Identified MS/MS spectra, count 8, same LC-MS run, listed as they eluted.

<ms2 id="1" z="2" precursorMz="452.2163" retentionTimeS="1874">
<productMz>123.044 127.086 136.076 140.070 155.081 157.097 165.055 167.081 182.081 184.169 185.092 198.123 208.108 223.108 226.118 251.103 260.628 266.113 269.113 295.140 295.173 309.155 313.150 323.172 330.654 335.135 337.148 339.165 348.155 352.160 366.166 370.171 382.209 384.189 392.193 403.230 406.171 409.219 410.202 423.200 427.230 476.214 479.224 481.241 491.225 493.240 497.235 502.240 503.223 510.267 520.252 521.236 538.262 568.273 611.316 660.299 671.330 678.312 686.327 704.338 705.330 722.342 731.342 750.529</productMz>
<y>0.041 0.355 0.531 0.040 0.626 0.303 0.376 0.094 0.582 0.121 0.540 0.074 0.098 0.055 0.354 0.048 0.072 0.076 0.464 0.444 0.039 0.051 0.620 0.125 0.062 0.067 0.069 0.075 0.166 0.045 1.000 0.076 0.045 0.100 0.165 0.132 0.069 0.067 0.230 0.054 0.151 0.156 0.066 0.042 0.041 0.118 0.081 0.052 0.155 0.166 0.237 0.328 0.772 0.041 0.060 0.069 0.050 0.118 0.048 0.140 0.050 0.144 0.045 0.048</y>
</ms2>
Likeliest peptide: GPAPSQPSY
Confidence in the match: 99%
Close rivals: nothing close
Formula: C40H58N10O14 | Intensity explained: 79% | Cleavages seen: 7 of 8 | Species: Homo sapiens | Measured neutral mass: 902.418 Da
Ions assigned: 366.166 y3+, 538.262 b6+, 155.081 b2+, 313.150 PSQ internal, 182.081 y1+, 185.092 PS internal, 136.076 Y immonium, 269.113 y2+, 295.140 PSQ-H2O internal, 127.086 a2+, 226.118 b3+, 521.236 b6-NH3+, 157.097 PS-CO internal, 520.252 b6-H2O+, 410.202 b5+, 348.155 y3-H2O+, 510.267 a6+, 392.193 b5-H2O+, 476.214 y4-H2O+, 722.342 b8+, 704.338 b8-H2O+, 323.172 b4+, 678.312 y6+, 384.189 APSQ internal, 208.108 b3-H2O+, 167.081 PS-H2O internal, 497.235 PSQPS internal, 198.123 a3+, 660.299 y6-H2O+, 251.103 y2-H2O+, 382.209 a5+, 731.342 y7-H2O+, 481.241 PAPSQ internal

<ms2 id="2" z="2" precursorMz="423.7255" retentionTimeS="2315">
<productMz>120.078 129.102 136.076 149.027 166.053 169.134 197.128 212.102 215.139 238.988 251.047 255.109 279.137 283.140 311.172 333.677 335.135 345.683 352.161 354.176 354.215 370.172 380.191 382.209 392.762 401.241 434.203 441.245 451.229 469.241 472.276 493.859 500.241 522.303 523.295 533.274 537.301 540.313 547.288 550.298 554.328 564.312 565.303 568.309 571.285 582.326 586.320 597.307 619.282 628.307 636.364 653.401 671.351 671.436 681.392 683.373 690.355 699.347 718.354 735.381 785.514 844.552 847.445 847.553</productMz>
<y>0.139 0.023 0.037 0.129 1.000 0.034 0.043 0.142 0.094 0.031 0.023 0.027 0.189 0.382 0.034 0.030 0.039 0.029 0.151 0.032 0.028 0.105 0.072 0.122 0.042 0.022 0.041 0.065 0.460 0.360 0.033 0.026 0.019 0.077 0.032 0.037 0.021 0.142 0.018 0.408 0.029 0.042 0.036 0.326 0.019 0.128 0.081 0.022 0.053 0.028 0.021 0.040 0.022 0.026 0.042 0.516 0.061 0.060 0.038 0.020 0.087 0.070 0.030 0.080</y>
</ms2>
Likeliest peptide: VPNASVIM[Oxidation]
Confidence in the match: 98%
Close rivals: nothing close
Formula: C36H63N9O12S | Intensity explained: 73% | Cleavages seen: 6 of 7 | Species: Homo sapiens | Measured neutral mass: 845.436 Da
Ions assigned: 166.053 y1+, 683.373 y7-CH4SO+, 451.229 b5-H2O+, 550.298 b6-H2O+, 283.140 PNA internal, 469.241 b5+, 568.309 b6+, 279.137 y2+, 212.102 PN internal, 540.313 a6+, 582.326 PNASVI internal, 382.209 b4+, 370.172 PNAS internal, 215.139 y2-CH4SO+, 586.320 y6-CH4SO+, 441.245 a5+, 197.128 b2+, 681.392 b7+, 653.401 a7+, 311.172 b3+, 169.134 a2+, 472.276 y5-CH4SO+, 354.215 a4+, 401.241 y4-CH4SO+

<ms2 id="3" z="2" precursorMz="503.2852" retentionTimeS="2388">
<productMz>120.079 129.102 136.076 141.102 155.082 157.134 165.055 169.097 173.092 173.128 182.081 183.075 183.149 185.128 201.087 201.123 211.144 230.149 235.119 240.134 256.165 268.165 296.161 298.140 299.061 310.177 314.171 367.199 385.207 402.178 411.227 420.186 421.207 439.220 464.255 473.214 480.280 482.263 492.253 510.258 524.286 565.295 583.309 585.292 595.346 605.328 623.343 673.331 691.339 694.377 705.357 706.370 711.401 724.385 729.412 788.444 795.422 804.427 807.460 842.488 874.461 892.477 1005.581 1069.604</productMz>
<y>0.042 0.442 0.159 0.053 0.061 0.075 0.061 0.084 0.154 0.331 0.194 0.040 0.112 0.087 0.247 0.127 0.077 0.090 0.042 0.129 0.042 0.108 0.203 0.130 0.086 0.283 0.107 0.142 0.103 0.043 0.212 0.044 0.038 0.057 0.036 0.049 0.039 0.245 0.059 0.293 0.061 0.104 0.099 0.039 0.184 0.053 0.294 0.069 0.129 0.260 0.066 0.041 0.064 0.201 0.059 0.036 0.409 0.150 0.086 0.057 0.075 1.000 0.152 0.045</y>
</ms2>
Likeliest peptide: LPAELATKY
Confidence in the match: 99%
Close rivals: nothing close
Formula: C47H76N10O14 | Intensity explained: 45% | Cleavages seen: 8 of 8 | Species: Homo sapiens | Measured neutral mass: 1004.556 Da
Ions assigned: 892.477 y8+, 795.422 y7+, 310.177 y2+, 482.263 y4+, 411.227 b4+, 296.161 AEL-H2O internal, 724.385 y6+, 182.081 y1+, 595.346 b6+, 136.076 Y immonium, 298.140 PAE internal, 183.149 a2+, 314.171 AEL internal, 385.207 AELA internal, 583.309 PAELAT internal, 807.460 b8-NH3+, 211.144 b2+, 874.461 y8-H2O+, 464.255 y4-H2O+

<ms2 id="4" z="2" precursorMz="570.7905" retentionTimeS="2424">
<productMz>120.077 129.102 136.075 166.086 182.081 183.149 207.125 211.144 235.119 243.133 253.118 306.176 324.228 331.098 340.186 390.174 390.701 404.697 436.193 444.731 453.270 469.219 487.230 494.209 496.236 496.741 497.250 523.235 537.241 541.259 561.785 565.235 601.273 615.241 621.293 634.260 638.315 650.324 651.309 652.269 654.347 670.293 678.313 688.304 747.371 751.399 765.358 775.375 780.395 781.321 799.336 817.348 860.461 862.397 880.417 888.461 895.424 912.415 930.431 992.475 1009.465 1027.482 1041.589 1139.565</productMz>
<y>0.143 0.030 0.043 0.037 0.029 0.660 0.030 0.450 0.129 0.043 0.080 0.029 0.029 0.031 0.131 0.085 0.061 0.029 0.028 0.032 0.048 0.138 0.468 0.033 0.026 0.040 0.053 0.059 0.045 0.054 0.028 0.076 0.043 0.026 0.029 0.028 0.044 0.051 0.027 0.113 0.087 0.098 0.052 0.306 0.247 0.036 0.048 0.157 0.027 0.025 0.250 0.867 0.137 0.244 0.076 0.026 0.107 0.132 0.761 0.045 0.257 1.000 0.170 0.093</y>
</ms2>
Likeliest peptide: LPIESNPHSF
Confidence in the match: 99%
Close rivals: nothing close
Formula: C52H77N13O16 | Intensity explained: 74% | Cleavages seen: 9 of 9 | Species: Homo sapiens | Measured neutral mass: 1139.566 Da
Ions assigned: 1027.482 y9+, 817.348 y7+, 930.431 y8+, 183.149 a2+, 487.230 y4+, 211.144 b2+, 688.304 y6+, 1009.465 y9-H2O+, 799.336 y7-H2O+, 469.219 y4-H2O+, 860.461 a8+, 912.415 y8-H2O+, 340.186 PIE internal, 235.119 PH internal, 670.293 y6-H2O+, 654.347 b6+, 390.174 y3+, 253.118 y2+, 541.259 PIESN internal, 453.270 b4+, 638.315 PIESNP internal, 243.133 IE internal, 601.273 y5+, 166.086 y1+, 751.399 b7+, 444.731 b8++, 207.125 PH-CO internal, 324.228 b3+, 436.193 SNPH internal, 561.785 parent-H2O++, 888.461 b8+

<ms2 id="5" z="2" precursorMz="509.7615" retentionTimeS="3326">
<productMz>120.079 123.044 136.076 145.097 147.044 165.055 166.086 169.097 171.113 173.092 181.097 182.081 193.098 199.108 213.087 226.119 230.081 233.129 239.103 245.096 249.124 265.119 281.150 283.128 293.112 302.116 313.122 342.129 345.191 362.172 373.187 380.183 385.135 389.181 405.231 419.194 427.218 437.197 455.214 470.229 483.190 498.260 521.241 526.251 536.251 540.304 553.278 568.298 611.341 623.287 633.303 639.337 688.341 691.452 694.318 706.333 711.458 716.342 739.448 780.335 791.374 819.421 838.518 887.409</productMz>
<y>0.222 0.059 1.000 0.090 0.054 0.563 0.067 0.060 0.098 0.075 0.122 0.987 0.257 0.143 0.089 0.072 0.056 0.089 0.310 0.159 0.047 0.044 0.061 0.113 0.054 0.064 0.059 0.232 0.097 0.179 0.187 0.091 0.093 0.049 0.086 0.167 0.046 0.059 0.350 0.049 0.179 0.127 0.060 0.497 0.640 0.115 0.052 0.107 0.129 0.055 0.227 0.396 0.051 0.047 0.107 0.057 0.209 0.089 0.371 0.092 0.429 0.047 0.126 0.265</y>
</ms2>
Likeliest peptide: IPDELAPTY
Confidence in the match: 99%
Close rivals: nothing close
Formula: C47H71N9O16 | Intensity explained: 41% | Cleavages seen: 5 of 8 | Species: Homo sapiens | Measured neutral mass: 1017.508 Da
Ions assigned: 136.076 Y immonium, 182.081 y1+, 526.251 PDELA internal, 639.337 b6+, 455.214 b4+, 887.409 y8-H2O+, 342.129 PDE internal, 362.172 y3-H2O+, 611.341 a6+, 540.304 a5+, 283.128 y2+, 568.298 b5+, 380.183 y3+, 819.421 b8-H2O+, 427.218 a4+, 265.119 y2-H2O+

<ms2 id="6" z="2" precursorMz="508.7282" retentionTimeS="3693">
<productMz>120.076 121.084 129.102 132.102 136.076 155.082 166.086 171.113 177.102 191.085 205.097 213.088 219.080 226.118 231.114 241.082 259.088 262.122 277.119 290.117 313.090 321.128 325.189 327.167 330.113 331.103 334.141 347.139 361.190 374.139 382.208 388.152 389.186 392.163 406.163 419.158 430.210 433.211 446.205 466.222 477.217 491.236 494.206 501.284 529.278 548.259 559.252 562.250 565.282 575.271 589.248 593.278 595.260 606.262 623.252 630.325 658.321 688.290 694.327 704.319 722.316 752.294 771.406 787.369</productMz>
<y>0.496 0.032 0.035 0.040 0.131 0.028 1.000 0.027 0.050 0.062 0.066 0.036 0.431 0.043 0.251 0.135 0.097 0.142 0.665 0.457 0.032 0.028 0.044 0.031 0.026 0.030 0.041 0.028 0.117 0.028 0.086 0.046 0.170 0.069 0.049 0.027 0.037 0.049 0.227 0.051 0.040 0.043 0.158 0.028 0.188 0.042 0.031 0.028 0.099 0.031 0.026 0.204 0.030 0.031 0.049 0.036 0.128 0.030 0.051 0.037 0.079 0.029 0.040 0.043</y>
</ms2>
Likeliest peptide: M[Oxidation]AAVGFEEF
Confidence in the match: 99%
Close rivals: nothing close
Formula: C46H65N9O15S | Intensity explained: 65% | Cleavages seen: 7 of 8 | Species: Homo sapiens | Measured neutral mass: 1015.442 Da
Ions assigned: 166.086 y1+, 277.119 y2-H2O+, 290.117 b3+, 219.080 b2+, 446.205 b5+, 593.278 b6+, 529.278 b6-CH4SO+, 389.186 b4+, 262.122 a3+, 658.321 b7-CH4SO+, 361.190 a4+, 565.282 a6+, 382.208 b5-CH4SO+, 722.316 b7+, 205.097 GF internal, 191.085 a2+, 694.327 a7+, 177.102 GF-CO internal, 406.163 y3-H2O+, 433.211 VGFE internal, 325.189 b4-CH4SO+, 226.118 b3-CH4SO+, 334.141 GFE internal, 575.271 b6-H2O+, 155.082 b2-CH4SO+, 171.113 AV internal

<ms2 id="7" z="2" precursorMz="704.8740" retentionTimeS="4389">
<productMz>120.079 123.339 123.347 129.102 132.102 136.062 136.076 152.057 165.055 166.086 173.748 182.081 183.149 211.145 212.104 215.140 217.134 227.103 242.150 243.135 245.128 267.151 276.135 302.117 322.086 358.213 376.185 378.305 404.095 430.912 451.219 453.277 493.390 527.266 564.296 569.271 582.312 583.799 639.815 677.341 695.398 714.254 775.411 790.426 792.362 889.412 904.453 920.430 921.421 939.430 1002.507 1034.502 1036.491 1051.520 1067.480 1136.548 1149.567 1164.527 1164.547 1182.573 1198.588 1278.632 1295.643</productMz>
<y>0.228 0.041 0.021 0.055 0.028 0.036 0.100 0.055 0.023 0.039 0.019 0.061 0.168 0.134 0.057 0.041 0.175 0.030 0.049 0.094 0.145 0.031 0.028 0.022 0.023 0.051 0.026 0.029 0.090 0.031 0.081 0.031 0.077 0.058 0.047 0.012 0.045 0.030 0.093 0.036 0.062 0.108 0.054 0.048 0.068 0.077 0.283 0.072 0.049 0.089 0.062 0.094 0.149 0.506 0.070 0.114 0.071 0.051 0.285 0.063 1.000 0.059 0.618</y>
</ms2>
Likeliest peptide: LPFFERPDFQL
Confidence in the match: 99%
Close rivals: nothing close
Formula: C69H97N15O17 | Intensity explained: 61% | Cleavages seen: 9 of 10 | Species: Homo sapiens | Measured neutral mass: 1407.733 Da
Ions assigned: 1198.588 y9+, 1295.643 y10+, 1051.520 y8+, 904.453 y7+, 120.079 F immonium, 217.134 PF-CO internal, 183.149 a2+, 245.128 PF internal, 211.145 b2+, 1034.502 y8-NH3+, 243.135 y2-NH3+, 639.815 y10-NH3++, 1149.567 b9+, 1002.507 b8+, 775.411 y6+, 358.213 b3+, 242.150 y2-H2O+, 790.426 b6+, 677.341 PFFER internal, 132.102 y1+, 276.135 FQ internal

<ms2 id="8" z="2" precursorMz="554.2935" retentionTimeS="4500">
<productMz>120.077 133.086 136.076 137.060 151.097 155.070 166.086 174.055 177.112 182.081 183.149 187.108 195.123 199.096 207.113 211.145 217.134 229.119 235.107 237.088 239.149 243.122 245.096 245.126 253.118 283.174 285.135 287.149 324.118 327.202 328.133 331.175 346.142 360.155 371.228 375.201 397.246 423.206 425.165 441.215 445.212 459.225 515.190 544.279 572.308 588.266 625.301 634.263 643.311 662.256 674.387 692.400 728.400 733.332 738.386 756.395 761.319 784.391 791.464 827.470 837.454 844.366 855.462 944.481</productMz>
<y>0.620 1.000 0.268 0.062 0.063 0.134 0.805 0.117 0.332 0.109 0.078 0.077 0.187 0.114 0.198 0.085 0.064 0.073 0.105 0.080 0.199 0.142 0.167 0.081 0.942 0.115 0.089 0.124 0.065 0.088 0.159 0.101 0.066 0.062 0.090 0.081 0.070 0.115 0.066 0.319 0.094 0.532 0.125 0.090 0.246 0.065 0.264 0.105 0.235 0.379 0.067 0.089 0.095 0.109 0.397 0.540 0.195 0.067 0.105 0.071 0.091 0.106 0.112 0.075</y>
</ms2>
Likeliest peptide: M[Oxidation]PTLPSLVSF
Confidence in the match: 99%
Close rivals: nothing close
Formula: C51H82N10O15S | Intensity explained: 43% | Cleavages seen: 7 of 9 | Species: Homo sapiens | Measured neutral mass: 1106.572 Da
Ions assigned: 253.118 y2+, 166.086 y1+, 756.395 b7+, 459.225 b4+, 738.386 b7-H2O+, 441.215 b4-H2O+, 625.301 b6-H2O+, 643.311 b6+, 245.096 b2+, 328.133 b3-H2O+, 855.462 b8+, 791.464 b8-CH4SO+, 235.107 y2-H2O+, 728.400 a7+, 837.454 b8-H2O+, 692.400 b7-CH4SO+, 827.470 a8+, 397.246 PSLV internal, 346.142 b3+

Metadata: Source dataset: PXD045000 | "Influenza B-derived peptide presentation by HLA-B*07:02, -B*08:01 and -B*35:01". This one is from Homo sapiens. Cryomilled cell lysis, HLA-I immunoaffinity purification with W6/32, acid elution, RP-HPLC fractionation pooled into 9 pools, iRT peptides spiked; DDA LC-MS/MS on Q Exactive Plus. Sample details: strain: C1R.B*35:01; material: B-lymphoblastoid cells; genotype: transfected with HLA-B*35:01; treatment: uninfected; extract: HLA class I peptides immunopurified with W6/32 antibody; fraction: pool 6. Note that the peptides were measured with no protease digestion.